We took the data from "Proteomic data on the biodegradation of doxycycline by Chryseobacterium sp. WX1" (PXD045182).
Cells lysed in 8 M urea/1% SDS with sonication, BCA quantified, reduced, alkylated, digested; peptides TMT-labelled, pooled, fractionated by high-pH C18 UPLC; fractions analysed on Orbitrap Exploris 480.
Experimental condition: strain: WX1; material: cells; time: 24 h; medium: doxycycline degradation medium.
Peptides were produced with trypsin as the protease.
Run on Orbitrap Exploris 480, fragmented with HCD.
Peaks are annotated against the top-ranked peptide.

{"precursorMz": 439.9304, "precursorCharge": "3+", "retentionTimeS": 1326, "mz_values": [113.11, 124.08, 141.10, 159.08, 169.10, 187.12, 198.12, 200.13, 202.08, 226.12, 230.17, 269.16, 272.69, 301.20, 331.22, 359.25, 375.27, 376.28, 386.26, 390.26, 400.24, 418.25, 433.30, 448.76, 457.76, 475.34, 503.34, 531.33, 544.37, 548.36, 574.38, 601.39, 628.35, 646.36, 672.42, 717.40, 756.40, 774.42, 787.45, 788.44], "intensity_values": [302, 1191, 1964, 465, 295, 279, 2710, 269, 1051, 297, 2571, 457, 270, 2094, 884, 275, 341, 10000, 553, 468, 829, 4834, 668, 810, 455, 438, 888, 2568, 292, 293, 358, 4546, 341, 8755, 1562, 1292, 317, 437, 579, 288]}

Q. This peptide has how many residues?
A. It contains 9 residues.

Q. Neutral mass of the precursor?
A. The m/z less the proton mass (1.00728), all multiplied by 3, is 1316.769 Da.

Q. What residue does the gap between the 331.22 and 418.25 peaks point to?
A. Gap of 87.03 observed, consistent with residue mass 87.03 for serine (S).

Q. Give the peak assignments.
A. 376.28 y1 +K[TMT6plex] | 475.34 y2 +V | 544.37 y3 +S[Dehydrated] | 272.69 y3^2 | 601.39 y4 +G | 301.20 y4^2 | 672.42 y5 +A | 787.45 y6 +D | 331.22 b1 +[TMT6plex]-T | 418.25 b2 +S | 531.33 b3 +L | 646.36 b4 +D | 717.40 b5 +A | 774.42 b6 +G | 359.25 y1-NH3 | 400.24 b2-H2O | 628.35 b4-H2O | 756.40 b6-H2O | 390.26 a2 | 503.34 a3 | 141.10 internal S[Dehydrated]V-CO | 169.10 internal S[Dehydrated]V | 226.12 internal GS[Dehydrated]V | 230.17 whole tag

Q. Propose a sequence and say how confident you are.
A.
1. [TMT6plex]-TSLDAGS[Dehydrated]VK[TMT6plex]: 90%

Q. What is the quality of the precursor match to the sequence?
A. Referenced to the computed m/z of 439.9308, the error is -0.9 ppm.

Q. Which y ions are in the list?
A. y1, y2, y3, y4, y5 and y6.

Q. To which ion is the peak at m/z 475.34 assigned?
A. The peak at m/z 475.34 belongs to y2, i.e. the last 2 residues (VK), charge 1+.